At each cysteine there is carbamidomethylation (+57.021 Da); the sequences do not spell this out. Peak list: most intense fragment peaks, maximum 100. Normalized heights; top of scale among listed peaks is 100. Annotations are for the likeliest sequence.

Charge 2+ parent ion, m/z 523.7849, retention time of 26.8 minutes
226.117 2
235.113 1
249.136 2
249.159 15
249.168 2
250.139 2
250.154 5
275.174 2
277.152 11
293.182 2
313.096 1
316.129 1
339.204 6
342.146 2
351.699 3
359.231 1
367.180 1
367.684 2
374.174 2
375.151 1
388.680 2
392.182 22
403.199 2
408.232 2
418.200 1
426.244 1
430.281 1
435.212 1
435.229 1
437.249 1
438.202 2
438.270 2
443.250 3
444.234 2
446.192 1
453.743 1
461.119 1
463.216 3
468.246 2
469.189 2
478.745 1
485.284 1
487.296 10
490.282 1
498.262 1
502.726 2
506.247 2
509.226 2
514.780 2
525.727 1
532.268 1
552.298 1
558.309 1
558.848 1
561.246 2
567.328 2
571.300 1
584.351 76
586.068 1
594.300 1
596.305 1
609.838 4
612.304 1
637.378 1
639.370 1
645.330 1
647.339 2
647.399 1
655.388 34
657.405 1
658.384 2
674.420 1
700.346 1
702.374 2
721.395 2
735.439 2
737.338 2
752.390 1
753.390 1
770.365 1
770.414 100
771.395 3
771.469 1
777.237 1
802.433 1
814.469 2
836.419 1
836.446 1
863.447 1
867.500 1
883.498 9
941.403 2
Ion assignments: 430.281 (y4+) | 487.296 (y5+ +G) | 584.351 (y6+ +P) | 655.388 (y7+ +A) | 770.414 (y8+ +D) | 883.498 (y9+ +I) | 277.152 (b2+ +YI) | 392.182 (b3+ +D) | 463.216 (b4+ +A) | 567.328 (y6-NH3+) | 752.390 (y8-H2O+) | 753.390 (y8-NH3+) | 374.174 (b3-H2O+) | 249.159 (a2+) | 514.780 (precursor-H2O++) | 226.117 (internal APG) | 339.204 (internal PGAL)
Matches: {"YIDAPGALAR": 0.99}
Molecular formula: C47H75N13O14
Calculated mass: 1045.5556 Da
Mass error: -0.4 ppm
Backbone bonds with an ion: 6 of 9
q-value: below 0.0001
Measured neutral mass: 1045.555 Da

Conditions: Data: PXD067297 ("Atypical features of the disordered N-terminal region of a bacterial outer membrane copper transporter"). The sample originates from Caulobacter vibrioides NA1000. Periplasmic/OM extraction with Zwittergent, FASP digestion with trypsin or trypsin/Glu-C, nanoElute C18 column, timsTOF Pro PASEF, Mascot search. Sample conditions: strain: NA1000; medium: PYE. Digestion enzyme: trypsin. Spectra from timsTOF Pro.